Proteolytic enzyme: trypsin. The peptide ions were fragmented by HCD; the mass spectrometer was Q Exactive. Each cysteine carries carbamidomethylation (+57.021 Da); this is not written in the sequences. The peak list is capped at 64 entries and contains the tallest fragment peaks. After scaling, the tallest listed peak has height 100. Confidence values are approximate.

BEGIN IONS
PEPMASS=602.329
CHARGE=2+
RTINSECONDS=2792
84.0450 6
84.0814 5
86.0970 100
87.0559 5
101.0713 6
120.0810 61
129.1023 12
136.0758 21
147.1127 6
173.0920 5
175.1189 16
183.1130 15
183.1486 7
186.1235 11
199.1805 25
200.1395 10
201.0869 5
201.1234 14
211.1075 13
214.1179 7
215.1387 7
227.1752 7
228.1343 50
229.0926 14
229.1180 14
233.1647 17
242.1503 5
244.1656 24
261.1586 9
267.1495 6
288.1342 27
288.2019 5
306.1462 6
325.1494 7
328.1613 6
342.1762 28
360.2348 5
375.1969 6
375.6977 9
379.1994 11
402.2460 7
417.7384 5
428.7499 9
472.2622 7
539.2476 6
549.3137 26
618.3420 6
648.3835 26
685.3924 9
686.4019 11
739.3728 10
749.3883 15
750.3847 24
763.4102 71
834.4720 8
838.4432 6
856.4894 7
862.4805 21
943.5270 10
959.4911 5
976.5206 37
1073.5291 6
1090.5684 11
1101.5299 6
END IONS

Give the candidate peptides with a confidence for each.
INNVDVFNLR
Confidence: 99%

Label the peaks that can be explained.
imm L/I 86.0970
imm N 87.0559
imm F 120.0810
y1 175.1189
internal NV-CO 186.1235
a2 200.1395
b2-NH3 211.1075
internal NV 214.1179
b2 228.1343
internal NN 229.0926
y2 288.2019
b3-NH3 325.1494
internal NNV 328.1613
b3 342.1762
y3 402.2460
b5-NH3 539.2476
y4 549.3137
y5 648.3835
y6 763.4102
y7 862.4805
y8-NH3 959.4911
y8 976.5206
y9-NH3 1073.5291
y9 1090.5684

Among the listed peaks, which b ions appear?
b2 and b3.